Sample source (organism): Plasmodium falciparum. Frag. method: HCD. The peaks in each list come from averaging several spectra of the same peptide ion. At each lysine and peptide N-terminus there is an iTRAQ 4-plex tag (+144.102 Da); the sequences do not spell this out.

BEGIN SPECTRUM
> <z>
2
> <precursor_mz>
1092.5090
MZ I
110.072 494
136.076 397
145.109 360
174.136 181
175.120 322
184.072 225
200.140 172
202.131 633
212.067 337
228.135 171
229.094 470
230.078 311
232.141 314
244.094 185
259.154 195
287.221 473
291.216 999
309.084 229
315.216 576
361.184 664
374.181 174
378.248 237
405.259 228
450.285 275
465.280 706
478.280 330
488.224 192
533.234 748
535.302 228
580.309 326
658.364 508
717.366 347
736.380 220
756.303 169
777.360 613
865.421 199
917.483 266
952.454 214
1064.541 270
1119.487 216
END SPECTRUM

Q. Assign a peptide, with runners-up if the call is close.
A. GIYGSNESINNNGLMDEGR
Conf.: very strong
Other candidates: nothing close

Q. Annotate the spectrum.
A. y3+ (361.184) | b1+ (202.131) | y7+ (777.360) | b2+ (315.216) | a2+ (287.221) | int NN (229.094) | immonium Y (136.076) | whole tag (145.109) | b3+ (478.280) | y1+ (175.120) | y2+ (232.141) | a3+ (450.285) | b4+ (535.302) | b6+ (736.380) | y10+ (1119.487) | b8+ (952.454) | b7+ (865.421) | int NE (244.094) | a1+ (174.136) | int IN-CO (200.140) | int IN (228.135)

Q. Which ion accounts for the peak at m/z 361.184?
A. The peak at m/z 361.184 is the ion y3+, which here means the last 3 residues (EGR), charge 1+.

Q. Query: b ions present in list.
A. b1, b2, b3, b4, b6, b7 and b8.

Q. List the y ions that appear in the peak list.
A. y1, y2, y3, y7 and y10.